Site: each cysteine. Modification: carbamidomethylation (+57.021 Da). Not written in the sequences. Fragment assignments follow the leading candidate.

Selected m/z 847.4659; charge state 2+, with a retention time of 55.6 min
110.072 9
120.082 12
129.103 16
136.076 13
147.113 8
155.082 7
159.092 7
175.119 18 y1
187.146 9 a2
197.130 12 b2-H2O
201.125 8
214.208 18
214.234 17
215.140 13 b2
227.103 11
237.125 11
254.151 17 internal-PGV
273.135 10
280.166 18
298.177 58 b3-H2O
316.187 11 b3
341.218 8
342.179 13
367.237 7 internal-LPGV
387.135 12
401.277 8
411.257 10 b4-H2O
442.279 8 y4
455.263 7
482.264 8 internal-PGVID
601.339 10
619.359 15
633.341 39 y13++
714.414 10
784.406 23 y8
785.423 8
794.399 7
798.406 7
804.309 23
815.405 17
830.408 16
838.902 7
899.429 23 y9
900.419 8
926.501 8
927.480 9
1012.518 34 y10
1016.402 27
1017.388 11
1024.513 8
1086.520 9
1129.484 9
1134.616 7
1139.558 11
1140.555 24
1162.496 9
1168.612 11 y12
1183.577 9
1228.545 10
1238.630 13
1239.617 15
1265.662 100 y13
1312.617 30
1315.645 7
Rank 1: ITTLPGVIDGGNNPGIR
Certainty: confident, 99%
Modified residues: none; Theoretical neutral mass: 1692.9159 Da; Error: +0.8 ppm; Share of listed intensity explained: 42%; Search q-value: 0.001; Protein's organism: Danio rerio; Precursor neutral mass: 1692.917 Da; Order taken from the database: I1-T2, G6-V7, G10-N13, P14-I16

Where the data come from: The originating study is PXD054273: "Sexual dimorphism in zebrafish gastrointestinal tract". The specimen is from Danio rerio. Experimental condition: material: gastrointestinal tract. The digestion used trypsin. Fragmentation was carried out by HCD, with Q Exactive HF as the instrument.